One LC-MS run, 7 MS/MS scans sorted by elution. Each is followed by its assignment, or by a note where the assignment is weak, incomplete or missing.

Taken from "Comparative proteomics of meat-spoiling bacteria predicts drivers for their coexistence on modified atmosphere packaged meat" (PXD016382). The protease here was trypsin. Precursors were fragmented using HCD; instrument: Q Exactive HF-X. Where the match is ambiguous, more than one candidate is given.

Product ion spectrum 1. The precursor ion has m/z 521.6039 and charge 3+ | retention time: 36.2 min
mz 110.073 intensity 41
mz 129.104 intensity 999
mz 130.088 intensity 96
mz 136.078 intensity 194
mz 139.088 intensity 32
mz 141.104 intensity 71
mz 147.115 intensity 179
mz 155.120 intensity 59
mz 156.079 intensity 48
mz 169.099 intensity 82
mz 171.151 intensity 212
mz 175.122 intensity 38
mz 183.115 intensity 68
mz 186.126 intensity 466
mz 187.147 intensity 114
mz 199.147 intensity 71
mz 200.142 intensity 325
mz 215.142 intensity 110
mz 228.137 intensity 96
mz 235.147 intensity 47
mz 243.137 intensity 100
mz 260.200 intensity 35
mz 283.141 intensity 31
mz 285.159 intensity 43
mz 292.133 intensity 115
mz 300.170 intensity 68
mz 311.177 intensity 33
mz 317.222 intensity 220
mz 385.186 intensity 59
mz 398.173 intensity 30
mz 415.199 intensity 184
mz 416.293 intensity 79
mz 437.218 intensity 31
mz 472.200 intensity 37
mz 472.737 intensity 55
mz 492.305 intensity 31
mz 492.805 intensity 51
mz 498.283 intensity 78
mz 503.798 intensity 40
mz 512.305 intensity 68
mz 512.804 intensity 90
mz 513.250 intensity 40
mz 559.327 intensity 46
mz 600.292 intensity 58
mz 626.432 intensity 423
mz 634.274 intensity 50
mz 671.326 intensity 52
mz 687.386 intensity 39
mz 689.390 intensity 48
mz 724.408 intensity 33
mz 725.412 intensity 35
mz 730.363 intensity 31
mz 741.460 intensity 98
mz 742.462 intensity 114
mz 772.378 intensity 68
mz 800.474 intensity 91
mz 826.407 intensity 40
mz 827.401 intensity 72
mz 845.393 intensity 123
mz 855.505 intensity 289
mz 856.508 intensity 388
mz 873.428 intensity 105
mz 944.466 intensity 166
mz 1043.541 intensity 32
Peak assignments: 110.073 is immonium H; 136.078 is immonium Y; 175.122 is y1; 200.142 is a2; 228.137 is b2; 285.159 is b3; 292.133 is y5-NH3^2; 437.218 is y8^2; 472.737 is y9^2; 600.292 is y5; 671.326 is y6; 772.378 is y7; 873.428 is y8; 944.466 is y9; 1043.541 is y10
Suggested sequence: NLGAYVATTASHSNR selected as M+1
Confidence: high, 99%
Mods: none | Calculated mass: 1560.7645 Da | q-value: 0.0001 | Source protein: Bifunctional protein: zinc-containing alcohol dehydrogenase quinone oxidoreductase ( NADPH:quinone reductase) Similar to arginate lyase (C122C_1663, A0ABP2BDY8)

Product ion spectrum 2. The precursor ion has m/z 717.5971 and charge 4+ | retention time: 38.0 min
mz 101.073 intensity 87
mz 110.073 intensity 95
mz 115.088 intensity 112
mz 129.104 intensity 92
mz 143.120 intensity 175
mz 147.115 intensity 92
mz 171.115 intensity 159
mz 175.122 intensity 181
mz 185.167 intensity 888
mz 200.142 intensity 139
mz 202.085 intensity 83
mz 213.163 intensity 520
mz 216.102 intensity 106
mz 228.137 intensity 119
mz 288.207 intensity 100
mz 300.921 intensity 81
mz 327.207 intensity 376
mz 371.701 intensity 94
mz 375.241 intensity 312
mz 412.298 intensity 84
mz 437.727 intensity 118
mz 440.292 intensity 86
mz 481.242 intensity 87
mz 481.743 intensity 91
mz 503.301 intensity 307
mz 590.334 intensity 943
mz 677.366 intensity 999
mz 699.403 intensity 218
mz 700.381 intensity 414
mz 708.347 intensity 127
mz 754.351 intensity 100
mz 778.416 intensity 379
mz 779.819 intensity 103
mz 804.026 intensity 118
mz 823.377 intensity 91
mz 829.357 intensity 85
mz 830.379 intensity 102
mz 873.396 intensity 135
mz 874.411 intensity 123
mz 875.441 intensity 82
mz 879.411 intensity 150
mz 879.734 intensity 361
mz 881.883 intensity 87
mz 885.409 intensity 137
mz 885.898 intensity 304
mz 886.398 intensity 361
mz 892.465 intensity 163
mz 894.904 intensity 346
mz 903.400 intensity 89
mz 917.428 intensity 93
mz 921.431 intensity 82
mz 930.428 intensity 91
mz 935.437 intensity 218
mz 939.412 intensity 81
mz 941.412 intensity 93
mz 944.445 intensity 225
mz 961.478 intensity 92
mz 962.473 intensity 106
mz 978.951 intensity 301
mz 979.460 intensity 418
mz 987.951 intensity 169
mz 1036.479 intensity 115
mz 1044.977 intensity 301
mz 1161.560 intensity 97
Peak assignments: 101.073 is immonium Q; 110.073 is immonium H; 175.122 is y1; 185.167 is a2; 200.142 is internal LN-CO; 202.085 is internal SN; 213.163 is b2; 216.102 is internal NT; 228.137 is internal LN; 288.207 is y2; 327.207 is b3; 375.241 is y3; 412.298 is a4; 437.727 is y8-H2O^2; 440.292 is b4; 481.242 is y9-H2O^2; 481.743 is y9-H2O^2 iso1; 503.301 is y4; 590.334 is y5; 677.366 is y6; 778.416 is y7; 875.441 is y8-NH3; 885.409 is y25^3; 885.898 is b17-H2O^2; 886.398 is b17-NH3^2; 892.465 is y8; 894.904 is b17^2; 935.437 is b18-H2O^2; 944.445 is b18^2; 961.478 is y9-H2O; 962.473 is y9-NH3; 978.951 is b19-H2O^2; 979.460 is b19-H2O^2 iso1; 987.951 is b19^2; 1044.977 is b20^2; 1161.560 is b10
Suggested sequence: VLNIYGDRDDGSHSDGSVSNTSSQSLR selected as M+1
Confidence: high, 99%
Mods: none | Calculated mass: 2865.3125 Da | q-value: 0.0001

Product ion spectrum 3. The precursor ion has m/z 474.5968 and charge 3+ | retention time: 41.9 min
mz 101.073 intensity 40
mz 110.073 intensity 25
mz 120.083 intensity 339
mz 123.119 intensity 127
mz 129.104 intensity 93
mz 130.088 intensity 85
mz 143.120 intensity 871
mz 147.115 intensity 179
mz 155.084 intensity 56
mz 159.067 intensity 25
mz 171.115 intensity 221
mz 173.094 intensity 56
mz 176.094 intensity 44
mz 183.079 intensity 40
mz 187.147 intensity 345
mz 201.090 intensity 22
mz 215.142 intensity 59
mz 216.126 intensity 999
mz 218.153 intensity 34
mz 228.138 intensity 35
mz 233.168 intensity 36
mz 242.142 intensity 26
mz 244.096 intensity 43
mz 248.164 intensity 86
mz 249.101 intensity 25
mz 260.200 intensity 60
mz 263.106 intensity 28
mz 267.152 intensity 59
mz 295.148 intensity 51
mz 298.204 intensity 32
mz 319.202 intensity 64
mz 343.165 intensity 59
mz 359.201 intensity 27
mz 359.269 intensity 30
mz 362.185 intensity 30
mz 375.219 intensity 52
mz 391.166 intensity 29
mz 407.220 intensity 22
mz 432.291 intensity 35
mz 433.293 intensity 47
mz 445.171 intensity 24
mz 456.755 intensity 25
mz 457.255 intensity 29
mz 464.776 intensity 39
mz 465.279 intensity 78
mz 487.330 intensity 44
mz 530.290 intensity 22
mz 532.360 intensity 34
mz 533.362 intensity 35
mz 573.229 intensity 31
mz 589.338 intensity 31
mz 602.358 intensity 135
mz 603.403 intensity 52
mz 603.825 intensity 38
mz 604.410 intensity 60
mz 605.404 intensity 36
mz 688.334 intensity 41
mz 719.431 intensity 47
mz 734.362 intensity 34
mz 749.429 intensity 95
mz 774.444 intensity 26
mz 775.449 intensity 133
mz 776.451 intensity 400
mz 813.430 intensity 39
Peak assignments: 101.073 is immonium Q; 110.073 is immonium H; 120.083 is immonium F; 129.104 is y1-H2O; 130.088 is y1-NH3; 147.115 is y1; 187.147 is a2; 215.142 is b2; 407.220 is y8^2; 456.755 is y9^2; 457.255 is y9^2 iso1; 530.290 is y10^2; 589.338 is y6; 603.825 is y11^2; 813.430 is y8
Suggested sequence: TIFFVSHSAGQVK selected as M+1
Confidence: fairly high, 85%
Other possibilities: other [very low, 15%]
Mods: none | Calculated mass: 1419.7510 Da | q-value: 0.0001 | Source protein: ABC transporter ATP-binding protein (KII88_01450, A0AB35FXG7)

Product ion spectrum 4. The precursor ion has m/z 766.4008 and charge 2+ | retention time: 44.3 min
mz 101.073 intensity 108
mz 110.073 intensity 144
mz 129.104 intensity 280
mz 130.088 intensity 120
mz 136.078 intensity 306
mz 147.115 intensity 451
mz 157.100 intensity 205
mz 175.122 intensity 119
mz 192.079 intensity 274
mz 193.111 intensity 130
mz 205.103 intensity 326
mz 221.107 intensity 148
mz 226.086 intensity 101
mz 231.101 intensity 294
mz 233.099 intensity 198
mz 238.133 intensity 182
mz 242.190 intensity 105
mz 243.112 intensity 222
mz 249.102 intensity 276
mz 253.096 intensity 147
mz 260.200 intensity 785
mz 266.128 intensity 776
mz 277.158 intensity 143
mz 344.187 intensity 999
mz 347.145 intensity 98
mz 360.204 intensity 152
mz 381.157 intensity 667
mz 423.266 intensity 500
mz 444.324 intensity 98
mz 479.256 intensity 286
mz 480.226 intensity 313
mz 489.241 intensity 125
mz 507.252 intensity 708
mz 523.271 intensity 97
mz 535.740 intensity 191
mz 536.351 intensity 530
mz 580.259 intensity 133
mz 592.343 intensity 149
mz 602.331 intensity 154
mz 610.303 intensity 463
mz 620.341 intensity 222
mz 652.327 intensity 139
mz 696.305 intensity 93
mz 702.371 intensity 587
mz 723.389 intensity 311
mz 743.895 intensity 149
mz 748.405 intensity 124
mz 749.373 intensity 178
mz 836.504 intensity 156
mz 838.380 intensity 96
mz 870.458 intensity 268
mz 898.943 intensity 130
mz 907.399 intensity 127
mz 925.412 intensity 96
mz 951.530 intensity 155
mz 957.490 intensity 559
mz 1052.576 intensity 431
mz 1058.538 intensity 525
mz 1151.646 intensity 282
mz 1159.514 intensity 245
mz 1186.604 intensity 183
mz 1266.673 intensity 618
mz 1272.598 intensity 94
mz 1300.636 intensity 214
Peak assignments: 101.073 is a1; 110.073 is immonium H; 129.104 is y1-H2O; 130.088 is y1-NH3; 136.078 is immonium Y; 147.115 is y1; 238.133 is a2; 242.190 is y2-H2O; 253.096 is internal HD; 260.200 is y2; 266.128 is b2; 381.157 is b3; 444.324 is y4; 480.226 is b4; 535.740 is b10-H2O^2; 580.259 is b11^2; 696.305 is b6; 702.371 is y13^2; 836.504 is y8; 838.380 is b8; 907.399 is b9-H2O; 925.412 is b9; 951.530 is y9; 1052.576 is y10; 1151.646 is y11; 1159.514 is b11; 1266.673 is y12; 1272.598 is b12
Suggested sequence: (cam)-AHDVTDAASYAILK
Confidence: low, 40%
Other possibilities: AH(cam)DVTDAASYAILK [low, 40%]; other [very low, 20%]
The peaks do not settle the modification site.

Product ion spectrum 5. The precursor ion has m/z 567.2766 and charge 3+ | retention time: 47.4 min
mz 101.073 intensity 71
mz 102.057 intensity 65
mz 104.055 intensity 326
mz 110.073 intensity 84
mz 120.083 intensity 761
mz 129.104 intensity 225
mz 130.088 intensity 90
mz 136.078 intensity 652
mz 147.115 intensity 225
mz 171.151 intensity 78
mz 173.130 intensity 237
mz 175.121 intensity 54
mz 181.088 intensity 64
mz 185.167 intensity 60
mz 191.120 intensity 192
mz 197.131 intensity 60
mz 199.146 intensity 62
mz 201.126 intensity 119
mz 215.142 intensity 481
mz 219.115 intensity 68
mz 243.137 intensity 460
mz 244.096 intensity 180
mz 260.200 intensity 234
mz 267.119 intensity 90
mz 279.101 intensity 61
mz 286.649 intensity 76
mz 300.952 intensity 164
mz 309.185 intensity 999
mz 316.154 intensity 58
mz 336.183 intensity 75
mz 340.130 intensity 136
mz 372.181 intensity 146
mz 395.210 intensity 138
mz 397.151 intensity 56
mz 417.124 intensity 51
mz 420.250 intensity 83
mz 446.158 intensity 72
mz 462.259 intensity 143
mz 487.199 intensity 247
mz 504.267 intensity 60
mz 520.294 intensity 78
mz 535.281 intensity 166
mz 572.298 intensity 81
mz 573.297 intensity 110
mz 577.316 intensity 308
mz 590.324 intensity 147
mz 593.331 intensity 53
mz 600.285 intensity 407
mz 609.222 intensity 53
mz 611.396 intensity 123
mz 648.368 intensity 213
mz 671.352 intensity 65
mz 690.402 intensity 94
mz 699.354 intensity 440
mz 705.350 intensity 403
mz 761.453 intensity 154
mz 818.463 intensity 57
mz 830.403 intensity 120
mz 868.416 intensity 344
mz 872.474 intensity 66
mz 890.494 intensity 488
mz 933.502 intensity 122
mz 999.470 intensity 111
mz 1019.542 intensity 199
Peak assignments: 101.073 is immonium Q; 104.055 is immonium M; 110.073 is immonium H; 120.083 is immonium F; 129.104 is y1-H2O; 130.088 is y1-NH3; 136.078 is immonium Y; 147.115 is y1; 244.096 is internal DQ; 260.200 is y2; 279.101 is internal YD; 316.154 is internal SDI; 340.130 is b3; 446.158 is internal DQSD; 462.259 is y4; 487.199 is b4; 573.297 is y5-NH3; 590.324 is y5; 600.285 is b5; 699.354 is b6; 705.350 is y6; 830.403 is b7; 868.416 is y7; 999.470 is y8
Suggested sequence: SDHFLVMYDQSDIK selected as M+2
Confidence: high, 99%
Mods: none | Calculated mass: 1696.7767 Da | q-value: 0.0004

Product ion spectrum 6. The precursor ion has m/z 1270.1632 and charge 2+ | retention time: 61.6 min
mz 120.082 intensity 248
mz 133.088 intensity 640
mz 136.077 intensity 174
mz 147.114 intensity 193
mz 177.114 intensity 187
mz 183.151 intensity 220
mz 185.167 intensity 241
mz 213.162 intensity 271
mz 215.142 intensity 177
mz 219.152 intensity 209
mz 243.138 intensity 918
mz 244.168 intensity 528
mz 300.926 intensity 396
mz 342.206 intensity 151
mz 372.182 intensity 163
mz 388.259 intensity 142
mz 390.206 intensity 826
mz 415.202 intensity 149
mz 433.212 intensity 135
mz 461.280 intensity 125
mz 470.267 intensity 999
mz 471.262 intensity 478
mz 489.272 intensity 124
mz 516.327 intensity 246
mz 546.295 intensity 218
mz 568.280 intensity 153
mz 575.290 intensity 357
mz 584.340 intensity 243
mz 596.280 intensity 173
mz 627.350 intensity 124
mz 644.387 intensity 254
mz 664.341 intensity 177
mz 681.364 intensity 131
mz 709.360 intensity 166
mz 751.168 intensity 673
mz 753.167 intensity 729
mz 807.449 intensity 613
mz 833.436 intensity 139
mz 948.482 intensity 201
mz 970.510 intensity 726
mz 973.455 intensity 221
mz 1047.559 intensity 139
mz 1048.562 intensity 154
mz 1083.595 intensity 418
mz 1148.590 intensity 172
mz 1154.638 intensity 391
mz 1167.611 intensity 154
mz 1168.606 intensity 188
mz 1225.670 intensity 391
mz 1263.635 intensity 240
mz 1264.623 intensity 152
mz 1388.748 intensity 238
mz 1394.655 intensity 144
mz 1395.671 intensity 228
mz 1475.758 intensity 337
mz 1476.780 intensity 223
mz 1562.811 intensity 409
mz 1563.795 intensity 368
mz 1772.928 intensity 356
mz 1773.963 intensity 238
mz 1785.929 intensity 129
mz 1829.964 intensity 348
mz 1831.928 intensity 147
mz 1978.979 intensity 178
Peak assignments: 120.082 is immonium F; 136.077 is immonium Y; 147.114 is y1; 215.142 is a2; 243.138 is b2; 388.259 is y3; 390.206 is b3; 433.212 is internal EFVG; 461.280 is a4; 471.262 is b4-H2O; 489.272 is b4; 516.327 is y4; 546.295 is b5; 568.280 is internal LYYQ; 627.350 is y5-NH3; 644.387 is y5; 681.364 is a6; 709.360 is b6; 807.449 is y6; 970.510 is y7; 1083.595 is y8; 1148.590 is y20^2; 1154.638 is y9; 1225.670 is y10; 1388.748 is y11; 1475.758 is y12; 1562.811 is y13; 1772.928 is y15; 1829.964 is y16
Suggested sequence: IEFVGYGPISSYAALYYQQQIK selected as M+1
Confidence: high, 99%
Mods: none | Calculated mass: 2537.2842 Da | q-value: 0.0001

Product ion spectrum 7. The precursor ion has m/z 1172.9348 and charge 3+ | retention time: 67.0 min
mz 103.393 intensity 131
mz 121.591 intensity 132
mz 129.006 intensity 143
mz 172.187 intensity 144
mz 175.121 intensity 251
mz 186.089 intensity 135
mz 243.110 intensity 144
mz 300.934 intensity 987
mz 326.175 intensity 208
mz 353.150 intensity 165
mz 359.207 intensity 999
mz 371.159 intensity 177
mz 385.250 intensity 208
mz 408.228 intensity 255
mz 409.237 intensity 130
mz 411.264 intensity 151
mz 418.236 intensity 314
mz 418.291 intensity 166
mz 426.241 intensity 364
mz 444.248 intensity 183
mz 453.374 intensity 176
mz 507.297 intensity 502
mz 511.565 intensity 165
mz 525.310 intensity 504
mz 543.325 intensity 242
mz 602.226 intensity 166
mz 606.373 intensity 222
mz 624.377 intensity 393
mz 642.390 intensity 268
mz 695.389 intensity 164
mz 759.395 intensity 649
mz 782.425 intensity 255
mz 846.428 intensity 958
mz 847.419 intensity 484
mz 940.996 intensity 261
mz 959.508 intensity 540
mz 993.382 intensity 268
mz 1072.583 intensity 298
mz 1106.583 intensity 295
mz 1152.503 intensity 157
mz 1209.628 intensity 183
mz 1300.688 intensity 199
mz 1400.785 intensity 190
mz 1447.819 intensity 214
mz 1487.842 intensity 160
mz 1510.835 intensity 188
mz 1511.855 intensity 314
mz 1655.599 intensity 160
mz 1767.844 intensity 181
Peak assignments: 175.121 is y1; 326.175 is internal VPE; 359.207 is y3; 371.159 is internal PDGT; 385.250 is internal VSVV; 411.264 is internal LLSP; 426.241 is b5-H2O; 444.248 is b5; 525.310 is b6-H2O; 543.325 is b6; 624.377 is b7-H2O; 642.390 is b7; 695.389 is y7-CH4SO; 759.395 is y7; 782.425 is y8-CH4SO; 846.428 is y8; 940.996 is y18^2; 959.508 is y9; 1072.583 is y10; 1300.688 is y12; 1510.835 is y14
Suggested sequence: GTVSVVVPEEDMPYMPDGTPIDILLSPM(ox)GVPSR selected as M+2
Confidence: fairly high, 90%
Mods: oxidation on M28 | Calculated mass: 3513.7081 Da | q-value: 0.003